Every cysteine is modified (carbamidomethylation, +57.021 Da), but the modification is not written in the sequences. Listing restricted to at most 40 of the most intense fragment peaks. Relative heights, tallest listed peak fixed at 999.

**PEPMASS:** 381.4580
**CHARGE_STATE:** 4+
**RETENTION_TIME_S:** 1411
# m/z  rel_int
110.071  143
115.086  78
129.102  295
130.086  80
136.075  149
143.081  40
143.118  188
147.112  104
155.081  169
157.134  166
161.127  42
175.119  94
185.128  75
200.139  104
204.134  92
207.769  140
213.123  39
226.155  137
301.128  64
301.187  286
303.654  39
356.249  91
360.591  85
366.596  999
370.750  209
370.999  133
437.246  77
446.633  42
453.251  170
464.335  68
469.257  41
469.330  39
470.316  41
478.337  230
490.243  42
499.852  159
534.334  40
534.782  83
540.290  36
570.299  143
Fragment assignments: 129.10 y1-H2O, 301.19 y3, 453.25 y8++, 136.08 imm. Y, 110.07 imm. H, 570.30 y10++, 147.11 y1, 204.13 y2, 534.78 y9++, 130.09 y1-NH3, 437.25 b5-H2O, 490.24 b9-H2O++
Assignment: QAALAYHQNPKPGK
Reliability: strong
Also possible: n/a
Modifications: none
Chemical formula: C68H107N21O19
Precursor error: -1.5 ppm
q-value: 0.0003
Order taken from the database: Q1-L4, H7-K11

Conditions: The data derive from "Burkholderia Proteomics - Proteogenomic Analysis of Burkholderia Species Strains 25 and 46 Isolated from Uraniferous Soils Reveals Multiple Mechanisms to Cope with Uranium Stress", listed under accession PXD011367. The sample was prepared from Burkholderia sp. H5.7(2011). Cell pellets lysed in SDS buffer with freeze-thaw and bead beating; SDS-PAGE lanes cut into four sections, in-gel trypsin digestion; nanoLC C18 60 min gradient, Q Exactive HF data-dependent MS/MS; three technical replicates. Conditions of this sample: strain: SRS-46; genome: SAMN08567954; material: cells; treatment: untreated (no uranium); dose: 0 µM uranium; time: 1 day; medium: 4 M medium with 0.04% yeast extract. enzyme=trypsin.